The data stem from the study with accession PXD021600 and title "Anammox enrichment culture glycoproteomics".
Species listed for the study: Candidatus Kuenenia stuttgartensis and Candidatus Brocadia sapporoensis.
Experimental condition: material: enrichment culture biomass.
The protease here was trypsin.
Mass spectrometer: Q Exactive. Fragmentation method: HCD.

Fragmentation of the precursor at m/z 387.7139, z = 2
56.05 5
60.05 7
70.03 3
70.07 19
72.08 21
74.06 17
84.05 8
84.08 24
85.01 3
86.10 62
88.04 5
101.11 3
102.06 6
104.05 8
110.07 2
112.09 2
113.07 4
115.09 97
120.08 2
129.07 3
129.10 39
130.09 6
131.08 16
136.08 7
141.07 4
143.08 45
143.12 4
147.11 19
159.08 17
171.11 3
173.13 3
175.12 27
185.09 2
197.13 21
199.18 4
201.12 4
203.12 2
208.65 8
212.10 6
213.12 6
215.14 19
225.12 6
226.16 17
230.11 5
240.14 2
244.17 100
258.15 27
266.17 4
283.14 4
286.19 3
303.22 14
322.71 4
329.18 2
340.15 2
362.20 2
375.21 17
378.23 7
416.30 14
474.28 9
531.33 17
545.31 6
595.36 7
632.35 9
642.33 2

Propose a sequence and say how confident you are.
AASAVMPK - 0.99

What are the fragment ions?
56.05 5 ?
60.05 7 imm S
70.03 3 ?
70.07 19 imm P
72.08 21 imm V
74.06 17 ?
84.05 8 ?
84.08 24 imm K-NH3
85.01 3 ?
86.10 62 ?
88.04 5 ?
101.11 3 imm K
102.06 6 ?
104.05 8 imm M
110.07 2 ?
112.09 2 ?
113.07 4 ?
115.09 97 a2
120.08 2 ?
129.07 3 ?
129.10 39 y1-H2O
130.09 6 y1-NH3
131.08 16 internal AS-CO
136.08 7 ?
141.07 4 internal AS-H2O
143.08 45 b2
143.12 4 internal AV-CO
147.11 19 y1
159.08 17 internal AS
171.11 3 internal AV
173.13 3 ?
175.12 27 ?
185.09 2 ?
197.13 21 ?
199.18 4 ?
201.12 4 ?
203.12 2 ?
208.65 8 ?
212.10 6 b3-H2O
213.12 6 ?
215.14 19 ?
225.12 6 ?
226.16 17 y2-H2O
230.11 5 b3
240.14 2 internal SAV-H2O
244.17 100 y2
258.15 27 internal SAV
266.17 4 ?
283.14 4 b4-H2O
286.19 3 ?
303.22 14 ?
322.71 4 ?
329.18 2 internal ASAV
340.15 2 ?
362.20 2 ?
375.21 17 y3
378.23 7 ?
416.30 14 ?
474.28 9 y4
531.33 17 ?
545.31 6 y5
595.36 7 ?
632.35 9 y6
642.33 2 ?